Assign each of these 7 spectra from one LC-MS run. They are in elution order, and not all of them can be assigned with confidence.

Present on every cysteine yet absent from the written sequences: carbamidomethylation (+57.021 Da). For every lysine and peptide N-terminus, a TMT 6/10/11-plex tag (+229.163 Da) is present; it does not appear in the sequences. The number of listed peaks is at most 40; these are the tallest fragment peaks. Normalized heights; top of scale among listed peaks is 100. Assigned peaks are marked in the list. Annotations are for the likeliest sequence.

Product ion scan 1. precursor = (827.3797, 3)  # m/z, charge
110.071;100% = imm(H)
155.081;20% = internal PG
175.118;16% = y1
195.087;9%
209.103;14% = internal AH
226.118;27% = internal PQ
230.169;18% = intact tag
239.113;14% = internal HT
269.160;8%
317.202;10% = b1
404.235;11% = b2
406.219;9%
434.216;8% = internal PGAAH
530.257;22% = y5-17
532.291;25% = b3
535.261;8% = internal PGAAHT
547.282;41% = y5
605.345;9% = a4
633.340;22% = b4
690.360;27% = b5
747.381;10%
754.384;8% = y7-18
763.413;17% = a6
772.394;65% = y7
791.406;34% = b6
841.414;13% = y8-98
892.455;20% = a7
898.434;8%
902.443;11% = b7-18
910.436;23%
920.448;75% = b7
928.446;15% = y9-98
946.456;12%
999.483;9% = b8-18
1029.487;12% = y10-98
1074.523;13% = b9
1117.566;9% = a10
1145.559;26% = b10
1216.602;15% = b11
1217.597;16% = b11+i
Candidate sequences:
1. SSQTGTEPGAAHTSS[Phospho]PQPSTSR - 95%
PTMs: phosphorylation on S15; Theoretical neutral mass: 2479.1179 Da; Bond coverage: 13 of 21; Precursor neutral mass: 2479.117 Da

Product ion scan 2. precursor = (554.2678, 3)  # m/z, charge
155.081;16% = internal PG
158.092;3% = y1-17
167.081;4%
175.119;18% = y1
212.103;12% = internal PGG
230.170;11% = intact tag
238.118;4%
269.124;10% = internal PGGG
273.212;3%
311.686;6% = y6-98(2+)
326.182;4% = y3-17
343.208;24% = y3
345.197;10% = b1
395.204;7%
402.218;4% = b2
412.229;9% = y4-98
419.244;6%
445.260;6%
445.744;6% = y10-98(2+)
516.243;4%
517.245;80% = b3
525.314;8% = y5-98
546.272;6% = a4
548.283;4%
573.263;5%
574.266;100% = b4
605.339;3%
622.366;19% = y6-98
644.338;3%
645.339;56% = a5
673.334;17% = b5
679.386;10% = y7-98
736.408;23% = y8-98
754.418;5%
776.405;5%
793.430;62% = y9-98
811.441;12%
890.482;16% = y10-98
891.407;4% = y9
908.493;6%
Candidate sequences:
1. DGDGVPGGGPLS[Phospho]PAR - 99%
PTMs: phosphorylation on S12; Theoretical neutral mass: 1659.7821 Da; Bond coverage: 8 of 14; Precursor neutral mass: 1659.782 Da

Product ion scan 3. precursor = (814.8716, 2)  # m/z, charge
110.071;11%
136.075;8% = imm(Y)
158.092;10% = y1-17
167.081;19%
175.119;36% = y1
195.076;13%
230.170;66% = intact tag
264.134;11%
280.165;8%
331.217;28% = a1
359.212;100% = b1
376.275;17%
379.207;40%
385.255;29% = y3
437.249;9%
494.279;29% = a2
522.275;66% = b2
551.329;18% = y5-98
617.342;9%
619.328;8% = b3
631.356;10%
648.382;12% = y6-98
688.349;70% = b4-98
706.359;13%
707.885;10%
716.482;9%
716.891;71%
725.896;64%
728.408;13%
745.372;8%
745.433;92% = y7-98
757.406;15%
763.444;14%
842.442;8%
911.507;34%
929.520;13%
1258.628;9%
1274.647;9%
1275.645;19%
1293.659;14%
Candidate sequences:
1. EYPS[Phospho]PPPS[Phospho]PLR - 99%
PTMs: phosphorylation on S4 and phosphorylation on S8; Theoretical neutral mass: 1627.7251 Da; Bond coverage: 5 of 10; Precursor neutral mass: 1627.729 Da

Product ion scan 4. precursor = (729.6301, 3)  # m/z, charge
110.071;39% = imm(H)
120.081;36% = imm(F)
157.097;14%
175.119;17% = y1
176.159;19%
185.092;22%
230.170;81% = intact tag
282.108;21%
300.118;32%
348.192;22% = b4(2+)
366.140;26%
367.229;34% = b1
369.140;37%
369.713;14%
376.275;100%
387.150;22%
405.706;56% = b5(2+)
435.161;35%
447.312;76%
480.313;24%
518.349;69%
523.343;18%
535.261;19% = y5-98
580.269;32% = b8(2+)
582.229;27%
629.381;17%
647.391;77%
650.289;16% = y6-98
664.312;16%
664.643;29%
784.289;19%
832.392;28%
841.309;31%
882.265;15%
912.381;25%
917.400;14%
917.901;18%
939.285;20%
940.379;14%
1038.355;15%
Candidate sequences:
1. HGRDDSFDS[Phospho]LDS[Phospho]FGSR - 55%
2. HGRDDSFDS[Phospho]LDSFGS[Phospho]R - 35%
Precursor neutral mass: 2185.868 Da

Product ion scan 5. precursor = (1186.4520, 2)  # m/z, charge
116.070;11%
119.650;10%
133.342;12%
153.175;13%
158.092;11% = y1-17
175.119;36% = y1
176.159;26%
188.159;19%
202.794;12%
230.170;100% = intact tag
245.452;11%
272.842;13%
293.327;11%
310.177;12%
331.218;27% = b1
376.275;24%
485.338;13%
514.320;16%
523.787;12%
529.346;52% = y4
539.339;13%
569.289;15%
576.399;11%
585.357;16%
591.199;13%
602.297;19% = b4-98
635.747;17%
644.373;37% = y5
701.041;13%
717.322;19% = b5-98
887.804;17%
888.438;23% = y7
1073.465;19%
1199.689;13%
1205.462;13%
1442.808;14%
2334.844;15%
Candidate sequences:
1. TSS[Phospho]DDES[Phospho]EEDEDDLLQR - 50%
2. TS[Phospho]SDDES[Phospho]EEDEDDLLQR - 35%
Precursor neutral mass: 2370.889 Da

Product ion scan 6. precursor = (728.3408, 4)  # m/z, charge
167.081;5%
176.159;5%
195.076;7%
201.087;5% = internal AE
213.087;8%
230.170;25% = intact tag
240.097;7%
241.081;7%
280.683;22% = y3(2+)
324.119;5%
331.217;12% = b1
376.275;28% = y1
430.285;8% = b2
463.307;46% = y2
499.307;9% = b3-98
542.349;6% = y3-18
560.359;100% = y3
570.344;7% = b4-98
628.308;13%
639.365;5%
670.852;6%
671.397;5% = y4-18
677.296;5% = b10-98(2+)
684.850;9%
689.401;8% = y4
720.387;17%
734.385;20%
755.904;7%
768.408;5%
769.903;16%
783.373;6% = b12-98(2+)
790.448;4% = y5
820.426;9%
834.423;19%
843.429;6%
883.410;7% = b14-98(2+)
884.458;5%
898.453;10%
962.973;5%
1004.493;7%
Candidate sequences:
1. TVS[Phospho]AS[Phospho]ESEDRLVAEQETEPSK - 50%
2. TVS[Phospho]ASES[Phospho]EDRLVAEQETEPSK - 45%
Precursor neutral mass: 2909.334 Da

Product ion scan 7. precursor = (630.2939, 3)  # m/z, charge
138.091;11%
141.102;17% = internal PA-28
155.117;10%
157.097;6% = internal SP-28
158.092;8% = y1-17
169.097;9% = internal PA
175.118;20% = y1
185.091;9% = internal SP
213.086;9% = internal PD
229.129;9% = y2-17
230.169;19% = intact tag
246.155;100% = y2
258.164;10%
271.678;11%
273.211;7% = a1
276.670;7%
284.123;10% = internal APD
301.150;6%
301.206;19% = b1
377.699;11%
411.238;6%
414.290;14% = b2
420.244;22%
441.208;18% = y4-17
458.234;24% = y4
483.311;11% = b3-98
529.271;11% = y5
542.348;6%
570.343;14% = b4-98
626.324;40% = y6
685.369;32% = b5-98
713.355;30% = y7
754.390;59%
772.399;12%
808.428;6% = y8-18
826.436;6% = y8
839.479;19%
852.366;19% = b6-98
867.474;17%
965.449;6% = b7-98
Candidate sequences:
1. ALS[Phospho]SDS[Phospho]ILSPAPDAR - 65%
2. ALSS[Phospho]DS[Phospho]ILSPAPDAR - 30%
Precursor neutral mass: 1887.860 Da

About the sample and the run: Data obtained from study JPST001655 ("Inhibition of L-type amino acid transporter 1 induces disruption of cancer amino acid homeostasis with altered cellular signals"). Sample origin: Homo sapiens. Experimental condition: material: biliary tract cancer cells; strain: KKU-100; time: 30 min; extract: Fe(III)-IMAC phosphopeptide enrichment. Enzymatic digestion was performed using trypsin. The experiment used Q Exactive as its mass spectrometer.